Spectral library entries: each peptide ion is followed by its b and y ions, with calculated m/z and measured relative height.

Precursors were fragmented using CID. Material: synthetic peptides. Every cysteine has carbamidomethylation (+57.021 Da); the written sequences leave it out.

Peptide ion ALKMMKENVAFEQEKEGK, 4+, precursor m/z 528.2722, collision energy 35
157.115; 3 (b3 2+)
185.128; 2 (b2)
204.134; 10 (y2)
240.129; 1 (y6 3+)
313.223; 2 (b3)
333.177; 3 (y3)
359.690; 3 (y6 2+)
388.868; 1 (y10 3+)
416.725; 4 (b7 2+)
421.891; 1 (b11 3+)
424.211; 3 (y7 2+)
444.264; 5 (b4)
461.272; 4 (y4)
464.905; 2 (b12 3+)
469.897; 1 (y12 3+)
473.746; 4 (b8 2+)
497.746; 8 (y8 2+)
512.595; 6 (y13 3+)
533.264; 4 (y9 2+)
550.606; 2 (b14 3+)
556.275; 10 (y14 3+)
558.799; 5 (b10 2+)
575.304; 9 (b5)
582.798; 7 (y10 2+)
590.314; 6 (y5)
593.304; 1 (b15 3+)
599.955; 50 (y15 3+)
632.333; 7 (b11 2+)
636.318; 27 (b16 3+)
639.820; 10 (y11 2+)
642.654; 100 (y16 3+)
655.325; 4 (b17 3+)
680.348; 3 (y17 3+)
696.854; 5 (b12 2+)
703.399; 4 (b6)
704.341; 13 (y12 2+)
718.373; 5 (y6)
760.884; 2 (b13 2+)
768.389; 7 (y13 2+)
825.405; 6 (b14 2+)
833.909; 9 (y14 2+)
847.416; 4 (y7)
889.452; 3 (b15 2+)
899.429; 7 (y15 2+)
994.484; 3 (y8)
1065.521; 1 (y9)

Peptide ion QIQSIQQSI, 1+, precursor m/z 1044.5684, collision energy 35
347.193; 5 (y3)
370.208; 16 (b3)
457.241; 58 (b4)
475.251; 36 (y4)
570.325; 39 (b5)
588.335; 8 (y5)
675.367; 22 (y6)
698.383; 61 (b6)
803.426; 68 (y7)
826.442; 100 (b7)
913.474; 92 (b8)
916.510; 3 (y8)

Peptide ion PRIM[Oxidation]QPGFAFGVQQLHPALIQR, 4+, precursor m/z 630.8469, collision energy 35
254.161; 4 (b2)
257.644; 1 (b4 2+)
303.178; 2 (y2)
316.531; 1 (y8 3+)
321.673; 2 (b5 2+)
349.221; 1 (y6 2+)
367.245; 8 (b3)
370.200; 3 (b6 2+)
398.710; 12 (b7 2+)
401.903; 3 (y10 3+)
416.262; 2 (y3)
417.751; 5 (y7 2+)
434.926; 3 (y11 3+)
453.933; 3 (y12 3+)
472.245; 33 (b8 2+)
474.293; 6 (y8 2+)
502.956; 32 (y13 3+)
507.763; 51 (b9 2+)
514.281; 6 (b4)
526.635; 13 (y14 3+)
529.346; 8 (y4)
538.322; 7 (y9 2+)
575.658; 6 (y15 3+)
581.297; 52 (b10 2+)
594.665; 8 (y16 3+)
600.383; 6 (y5)
602.352; 28 (y10 2+)
608.651; 16 (b16 3+)
609.808; 25 (b11 2+)
641.002; 2 (b17 3+)
642.339; 9 (b5)
651.886; 19 (y11 2+)
659.342; 13 (b12 2+)
664.681; 3 (b18 3+)
669.702; 5 (y18 3+)
680.396; 100 (y12 2+)
697.436; 8 (y6)
702.375; 3 (b19 3+)
718.714; 4 (y19 3+)
723.372; 6 (b13 2+)
739.392; 1 (b6)
753.931; 98 (y13 2+)
756.409; 4 (y20 3+)
782.756; 6 (b21 3+)
787.401; 25 (b14 2+)
789.449; 64 (y14 2+)
796.413; 7 (b7)
808.442; 3 (y21 3+)
834.494; 4 (y7)
843.943; 4 (b15 2+)
862.983; 24 (y15 2+)
891.494; 7 (y16 2+)
912.472; 1 (b16 2+)
940.021; 8 (y17 2+)
943.482; 6 (b8)
947.578; 1 (y8)
1014.519; 9 (b9)

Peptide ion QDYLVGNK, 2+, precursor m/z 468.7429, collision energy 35
244.093; 5 (b2)
318.177; 100 (y3)
417.246; 48 (y4)
530.330; 10 (y5)
693.393; 14 (y6)

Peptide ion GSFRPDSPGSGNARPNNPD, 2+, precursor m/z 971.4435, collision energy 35
448.230; 8 (b4)
556.236; 3 (y5)
660.310; 100 (b6)
693.829; 7 (b14 2+)
712.337; 2 (y6)
747.342; 6 (b7)
783.374; 2 (y7)
799.377; 3 (b16 2+)
825.883; 1 (y16 2+)
856.398; 13 (b17 2+)
897.417; 2 (y8)
899.417; 2 (y17 2+)
904.925; 6 (b18 2+)
954.439; 5 (y9)
1041.471; 2 (y10)
1098.492; 10 (y11)
1159.513; 2 (b12)
1195.545; 14 (y12)
1230.550; 2 (b13)
1282.577; 96 (y13)
1386.651; 2 (b14)
1494.657; 9 (y15)

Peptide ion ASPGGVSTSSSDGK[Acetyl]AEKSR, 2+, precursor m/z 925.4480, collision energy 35
390.246; 3 (y3)
469.241; 2 (b6)
519.289; 2 (y4)
590.326; 4 (y5)
691.331; 5 (y13 2+)
740.866; 2 (y14 2+)
760.431; 1 (y6)
769.376; 2 (y15 2+)
797.887; 2 (y16 2+)
817.453; 31 (y7)
831.384; 1 (b10)
838.392; 2 (b18 2+)
846.413; 100 (y17 2+)
889.929; 7 (y18 2+)
932.480; 1 (y8)
1019.512; 3 (y9)
1033.443; 8 (b12)
1106.544; 6 (y10)
1193.576; 7 (y11)
1294.623; 4 (y12)
1381.655; 8 (y13)
1460.650; 2 (b16)
1594.767; 1 (y16)